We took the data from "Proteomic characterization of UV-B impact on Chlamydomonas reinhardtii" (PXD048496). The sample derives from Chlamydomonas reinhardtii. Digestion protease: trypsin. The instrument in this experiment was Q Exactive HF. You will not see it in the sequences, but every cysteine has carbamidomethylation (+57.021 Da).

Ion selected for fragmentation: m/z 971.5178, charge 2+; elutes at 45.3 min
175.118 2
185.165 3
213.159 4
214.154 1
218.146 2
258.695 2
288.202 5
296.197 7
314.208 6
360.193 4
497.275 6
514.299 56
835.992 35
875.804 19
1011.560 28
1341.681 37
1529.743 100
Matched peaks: y1 175.118; y2 288.202; y4 514.299; y9 1011.560; y12 1341.681; y14 1529.743; b2 213.159; b3 314.208; y4-17 497.275; b3-18 296.197; a2 185.165
Match: IVTVSTDSQGNVNIPELR
Reliability: 0.90
Other possibilities: none found
Modifications: none
Elemental formula: C82H140N24O30
Calculated mass: 1941.0167 Da
Precursor mass error: +2.2 ppm
Cleavages seen: 8 of 17
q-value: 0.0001
Protein match: Glycine cleavage system P protein (CHLRE_12g534800v5, A8IVM9)
Protein's organism: Chlamydomonas reinhardtii
Neutral mass: 1941.021 Da
Order taken from the database: I1-V2, S5-T6, D7-Q9, G10-I14, P15-E16